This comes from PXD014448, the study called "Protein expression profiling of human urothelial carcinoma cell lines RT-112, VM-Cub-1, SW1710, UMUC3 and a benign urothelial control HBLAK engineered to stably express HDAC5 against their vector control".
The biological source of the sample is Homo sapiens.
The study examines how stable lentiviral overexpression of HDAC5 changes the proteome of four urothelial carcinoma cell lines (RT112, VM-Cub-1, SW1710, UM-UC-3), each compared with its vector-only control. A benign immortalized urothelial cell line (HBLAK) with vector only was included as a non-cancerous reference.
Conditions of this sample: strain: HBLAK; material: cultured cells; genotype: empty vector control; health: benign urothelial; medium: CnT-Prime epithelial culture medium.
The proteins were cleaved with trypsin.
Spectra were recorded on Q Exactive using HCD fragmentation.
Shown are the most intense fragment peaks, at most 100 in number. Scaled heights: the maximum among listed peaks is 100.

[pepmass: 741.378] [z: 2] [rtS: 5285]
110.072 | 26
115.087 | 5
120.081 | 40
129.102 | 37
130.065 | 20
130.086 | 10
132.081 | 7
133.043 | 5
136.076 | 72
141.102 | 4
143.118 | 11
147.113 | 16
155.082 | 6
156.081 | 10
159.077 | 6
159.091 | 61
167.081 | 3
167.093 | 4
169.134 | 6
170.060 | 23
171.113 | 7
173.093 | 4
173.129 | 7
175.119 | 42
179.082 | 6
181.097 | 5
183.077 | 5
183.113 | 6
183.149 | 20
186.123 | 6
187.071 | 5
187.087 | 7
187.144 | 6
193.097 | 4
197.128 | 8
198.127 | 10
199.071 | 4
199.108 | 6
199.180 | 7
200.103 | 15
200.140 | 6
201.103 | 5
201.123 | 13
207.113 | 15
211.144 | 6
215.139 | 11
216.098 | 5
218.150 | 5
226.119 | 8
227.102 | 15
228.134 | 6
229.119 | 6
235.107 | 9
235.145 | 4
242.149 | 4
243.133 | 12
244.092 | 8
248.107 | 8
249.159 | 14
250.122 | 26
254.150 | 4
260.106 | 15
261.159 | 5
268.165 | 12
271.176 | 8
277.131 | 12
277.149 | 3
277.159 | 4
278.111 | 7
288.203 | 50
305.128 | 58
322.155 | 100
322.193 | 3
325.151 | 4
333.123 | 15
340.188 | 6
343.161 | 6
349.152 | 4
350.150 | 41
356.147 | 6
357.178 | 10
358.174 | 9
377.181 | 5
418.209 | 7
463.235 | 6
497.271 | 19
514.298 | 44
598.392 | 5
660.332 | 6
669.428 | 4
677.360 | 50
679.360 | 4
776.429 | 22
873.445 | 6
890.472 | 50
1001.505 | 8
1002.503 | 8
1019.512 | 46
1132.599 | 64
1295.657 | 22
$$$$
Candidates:
1. WYLENVYPELR 0.99
Modified residues: none | Calculated mass: 1480.7351 Da | Matched intensity: 54% | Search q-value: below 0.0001 | Protein match: Polypeptide N-acetylgalactosaminyltransferase 2 (GALNT2, Q10471) | Position in protein: 428-438 | Measured neutral mass: 1480.741 Da
Assignments:
  175.12 y1
  288.20 y2
  514.30 y4
  677.36 y5
  776.43 y6
  890.47 y7
  1019.51 y8
  1132.60 y9
  1295.66 y10
  350.15 b2
  463.24 b3
  271.18 y2-NH3
  497.27 y4-NH3
  660.33 y5-NH3
  873.45 y7-NH3
  1001.51 y8-H2O
  322.16 a2
  199.11 int(PE-CO)
  215.14 int(LE-CO)
  216.10 int(EN-CO)
  227.10 int(PE)
  243.13 int(LE)
  244.09 int(EN)
  325.15 int(ENV-H2O)
  340.19 int(PEL)
  343.16 int(ENV)
  357.18 int(LEN)
  377.18 int(NVY)
  136.08 imm(Y)
  159.09 imm(W)
  1002.50 y8-H2O M+1